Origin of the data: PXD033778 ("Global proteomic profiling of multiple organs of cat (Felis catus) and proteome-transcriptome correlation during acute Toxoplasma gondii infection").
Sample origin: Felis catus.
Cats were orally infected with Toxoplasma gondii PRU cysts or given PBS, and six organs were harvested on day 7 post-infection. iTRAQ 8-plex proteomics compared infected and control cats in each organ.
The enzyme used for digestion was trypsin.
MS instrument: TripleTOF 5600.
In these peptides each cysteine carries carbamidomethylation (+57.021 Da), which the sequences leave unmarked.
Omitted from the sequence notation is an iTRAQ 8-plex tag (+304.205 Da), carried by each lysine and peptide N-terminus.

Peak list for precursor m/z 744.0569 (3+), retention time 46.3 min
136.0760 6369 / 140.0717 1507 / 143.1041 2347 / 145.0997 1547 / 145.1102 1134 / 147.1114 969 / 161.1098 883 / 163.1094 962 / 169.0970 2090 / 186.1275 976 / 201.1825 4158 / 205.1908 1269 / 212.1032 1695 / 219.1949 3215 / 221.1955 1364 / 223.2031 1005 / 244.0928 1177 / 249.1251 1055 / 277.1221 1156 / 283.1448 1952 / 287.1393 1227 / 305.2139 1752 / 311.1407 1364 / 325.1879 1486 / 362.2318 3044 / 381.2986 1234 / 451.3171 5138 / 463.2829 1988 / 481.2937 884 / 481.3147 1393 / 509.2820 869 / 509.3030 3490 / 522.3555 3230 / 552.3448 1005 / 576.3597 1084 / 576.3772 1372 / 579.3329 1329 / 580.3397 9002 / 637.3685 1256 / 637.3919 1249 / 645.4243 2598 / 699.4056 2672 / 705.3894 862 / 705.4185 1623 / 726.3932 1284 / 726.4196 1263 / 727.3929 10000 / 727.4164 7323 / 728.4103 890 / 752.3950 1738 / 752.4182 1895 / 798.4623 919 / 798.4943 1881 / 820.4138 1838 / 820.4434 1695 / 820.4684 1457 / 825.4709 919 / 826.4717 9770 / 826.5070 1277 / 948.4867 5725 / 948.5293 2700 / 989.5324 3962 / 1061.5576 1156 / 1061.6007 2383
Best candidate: GFAFVYFENVDDAK
Conf.: 0.99
Matched intensity: 48%
Cleavages seen: 10 of 13
Precursor neutral mass: 2229.149 Da
Residues whose order the peaks leave open: F7-V10
Fragment assignments: 136.0760 [Y immonium] | 244.0928 [int. EN] | 283.1448 [int. YF-CO] | 305.2139 [whole tag] | 311.1407 [int. YF] | 362.2318 [b1] | 451.3171 [y1] | 481.3147 [a2] | 509.3030 [b2] | 522.3555 [y2] | 552.3448 [a3] | 580.3397 [b3] | 637.3919 [y3] | 727.4164 [b4] | 752.3950 [y10^2] | 752.4182 [y4] | 826.4717 [b5] | 948.4867 [y6-NH3] | 989.5324 [b6]